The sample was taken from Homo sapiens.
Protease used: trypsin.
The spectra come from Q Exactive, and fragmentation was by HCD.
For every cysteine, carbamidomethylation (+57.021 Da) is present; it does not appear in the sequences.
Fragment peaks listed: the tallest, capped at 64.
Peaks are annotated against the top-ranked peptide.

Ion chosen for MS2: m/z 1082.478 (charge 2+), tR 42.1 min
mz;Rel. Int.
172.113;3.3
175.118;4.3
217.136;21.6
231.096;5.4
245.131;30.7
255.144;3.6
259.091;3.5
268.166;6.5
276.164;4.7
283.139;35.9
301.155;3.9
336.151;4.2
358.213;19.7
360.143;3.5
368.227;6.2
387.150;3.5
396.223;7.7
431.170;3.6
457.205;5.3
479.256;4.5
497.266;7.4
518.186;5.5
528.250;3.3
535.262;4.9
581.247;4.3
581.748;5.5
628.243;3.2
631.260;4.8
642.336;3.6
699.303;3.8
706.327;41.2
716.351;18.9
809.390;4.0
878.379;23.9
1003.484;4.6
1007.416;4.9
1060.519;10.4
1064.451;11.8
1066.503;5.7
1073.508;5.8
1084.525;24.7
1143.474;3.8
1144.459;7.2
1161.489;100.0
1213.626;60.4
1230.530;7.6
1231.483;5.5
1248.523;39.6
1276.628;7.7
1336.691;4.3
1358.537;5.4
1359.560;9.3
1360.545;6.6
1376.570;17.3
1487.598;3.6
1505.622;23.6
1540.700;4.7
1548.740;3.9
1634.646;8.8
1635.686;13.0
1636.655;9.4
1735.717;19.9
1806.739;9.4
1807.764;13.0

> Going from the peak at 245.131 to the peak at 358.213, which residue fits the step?
The match is leucine or isoleucine (L/I): gap 113.082, residue mass 113.084.

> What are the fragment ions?
- y1+, 175.118
- a2+, 217.136
- int. TE, 231.096
- b2+, 245.131
- int. EE, 259.091
- y2+, 276.164
- b3+, 358.213
- int. EEQ, 387.150
- int. GNCV, 431.170
- y4+, 535.262
- y11++, 581.247
- y11++ isotope, 581.748
- y6+, 706.327
- y8+, 878.379
- b9+, 1003.484
- y9+, 1007.416
- y10+, 1064.451
- y11-H2O+, 1143.474
- y11-NH3+, 1144.459
- y11+, 1161.489
- y12-H2O+, 1230.530
- y12-NH3+, 1231.483
- y12+, 1248.523
- y13-NH3+, 1359.560
- y13+, 1376.570
- y14-H2O+, 1487.598
- y14+, 1505.622
- y15+, 1634.646
- y16+, 1735.717
- y17+, 1806.739

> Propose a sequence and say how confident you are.
MLLATEEQSPGEGDGNCVTR
Reliability: 90%
Competing matches: none close

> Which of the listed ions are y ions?
y1, y2, y4, y6, y8, y9, y10, y11, y12, y13, y14, y15, y16 and y17.

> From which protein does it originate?
Ceruloplasmin (CP, P00450), residues 158 to 177.

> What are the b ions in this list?
b2, b3 and b9.

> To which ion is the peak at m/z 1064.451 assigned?
It is y10+ at m/z 1064.451: the last 10 residues (GEGDGNCVTR), charge 1+.